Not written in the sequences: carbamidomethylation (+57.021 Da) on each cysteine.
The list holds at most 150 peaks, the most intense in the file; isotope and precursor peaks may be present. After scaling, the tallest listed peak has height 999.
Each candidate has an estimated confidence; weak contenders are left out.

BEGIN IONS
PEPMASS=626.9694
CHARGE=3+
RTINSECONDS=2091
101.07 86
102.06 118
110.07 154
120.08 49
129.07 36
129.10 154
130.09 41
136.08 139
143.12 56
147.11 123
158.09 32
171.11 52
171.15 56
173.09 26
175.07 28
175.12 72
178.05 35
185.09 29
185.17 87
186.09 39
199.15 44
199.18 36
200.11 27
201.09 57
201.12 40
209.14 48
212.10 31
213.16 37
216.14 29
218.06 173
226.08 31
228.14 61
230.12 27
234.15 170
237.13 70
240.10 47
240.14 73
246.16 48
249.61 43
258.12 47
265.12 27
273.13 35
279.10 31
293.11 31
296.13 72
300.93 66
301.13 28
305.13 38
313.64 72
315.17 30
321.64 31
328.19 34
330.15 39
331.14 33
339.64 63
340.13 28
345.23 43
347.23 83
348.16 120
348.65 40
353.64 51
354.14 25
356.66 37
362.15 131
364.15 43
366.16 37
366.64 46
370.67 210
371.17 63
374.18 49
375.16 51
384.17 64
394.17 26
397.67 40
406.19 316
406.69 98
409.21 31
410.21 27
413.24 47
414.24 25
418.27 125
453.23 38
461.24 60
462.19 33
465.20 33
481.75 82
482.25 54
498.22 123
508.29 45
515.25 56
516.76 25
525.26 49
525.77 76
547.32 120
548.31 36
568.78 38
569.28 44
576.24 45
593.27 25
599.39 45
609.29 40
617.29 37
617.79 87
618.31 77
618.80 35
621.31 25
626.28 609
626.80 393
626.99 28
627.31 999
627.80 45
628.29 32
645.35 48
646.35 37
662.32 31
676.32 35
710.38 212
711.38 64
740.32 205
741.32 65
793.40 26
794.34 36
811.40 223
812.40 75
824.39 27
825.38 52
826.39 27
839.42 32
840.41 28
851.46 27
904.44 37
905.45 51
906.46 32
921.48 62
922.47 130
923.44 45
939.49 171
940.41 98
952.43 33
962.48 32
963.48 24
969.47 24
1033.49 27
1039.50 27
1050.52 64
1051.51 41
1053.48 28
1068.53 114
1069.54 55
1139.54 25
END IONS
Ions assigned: 101.07 imm. Q, 102.06 imm. E, 110.07 imm. H, 129.10 y1-H2O, 130.09 y1-NH3, 136.08 imm. Y, 147.11 y1, 158.09 NA-CO internal, 173.09 AE-CO internal, 186.09 NA internal, 201.09 AE internal, 201.12 y4-NH3++, 209.14 a2, 212.10 QT-H2O internal, 216.14 y2-H2O, 230.12 QT internal, 234.15 y2, 237.13 b2, 249.61 b4++, 265.12 TY internal, 305.13 b5-NH3++, 313.64 b5++, 347.23 y3, 362.15 b6-NH3++, 366.16 b3-H2O, 370.67 b6++, 371.17 b6++ iso1, 384.17 b3, 394.17 TYE internal, 397.67 b7-NH3++, 406.19 b7++, 406.69 b7++ iso1, 418.27 y4, 461.24 y8-H2O++, 462.19 b8-NH3++, 498.22 b4, 525.77 y9-H2O++, 547.32 y5, 618.31 y11-H2O++, 710.38 y6, 740.32 b6, 741.32 b6 iso1, 794.34 b7-NH3, 921.48 y8-H2O, 922.47 y8-NH3, 939.49 y8, 940.41 b8, 1050.52 y9-H2O, 1051.51 y9-NH3, 1068.53 y9, 1069.54 y9 iso1
Likeliest peptide: HVM(+15.99)NQNAEQTYEALSK (prob. 99%)
Calculated monoisotopic mass: 1877.8578 Da; Error: +15.2 ppm; Intensity explained: 41%; Cleavages seen: 13 of 15; Organism: Brochothrix thermosphacta; Order not fixed by the main ion series: H1-V2, Q9-T10

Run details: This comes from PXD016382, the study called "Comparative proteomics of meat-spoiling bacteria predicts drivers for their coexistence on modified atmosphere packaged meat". The proteins were cleaved with trypsin. Spectra were recorded on Q Exactive HF-X using HCD fragmentation.